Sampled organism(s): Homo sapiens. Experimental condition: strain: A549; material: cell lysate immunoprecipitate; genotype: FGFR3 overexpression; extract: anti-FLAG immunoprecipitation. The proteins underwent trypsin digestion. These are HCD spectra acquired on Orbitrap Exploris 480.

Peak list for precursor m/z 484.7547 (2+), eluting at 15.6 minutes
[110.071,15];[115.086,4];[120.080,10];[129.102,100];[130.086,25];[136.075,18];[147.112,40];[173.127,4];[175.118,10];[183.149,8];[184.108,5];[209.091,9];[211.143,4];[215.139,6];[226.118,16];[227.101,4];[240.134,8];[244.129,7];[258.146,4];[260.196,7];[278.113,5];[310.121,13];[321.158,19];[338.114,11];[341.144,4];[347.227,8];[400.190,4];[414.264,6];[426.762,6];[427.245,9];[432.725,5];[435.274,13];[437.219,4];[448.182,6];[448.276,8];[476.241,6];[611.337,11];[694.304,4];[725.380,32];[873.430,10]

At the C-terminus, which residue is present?
Lysine, written K.

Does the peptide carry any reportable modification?
None to report.

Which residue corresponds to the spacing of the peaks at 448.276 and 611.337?
Difference 163.061, in line with tyrosine (Y) (residue mass 163.063).

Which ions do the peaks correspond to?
[(129.102, "y1-H2O"), (130.086, "y1-NH3"), (136.075, "immonium Y"), (147.112, "y1"), (226.118, "b2-H2O"), (227.101, "b2-NH3"), (244.129, "b2"), (260.196, "y2"), (341.144, "b3-NH3"), (347.227, "y3"), (427.245, "y7²⁺"), (448.276, "y4"), (476.241, "parent-NH3²⁺"), (611.337, "y5"), (725.380, "y6")]

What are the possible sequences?
DKNYTSIK
Probability correct: 99%

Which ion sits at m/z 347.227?
m/z 347.227 is assigned as y3, that is, the last 3 residues (SIK), charge 1+.

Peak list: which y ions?
y1, y2, y3, y4, y5, y6 and y7.

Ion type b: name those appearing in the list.
b2.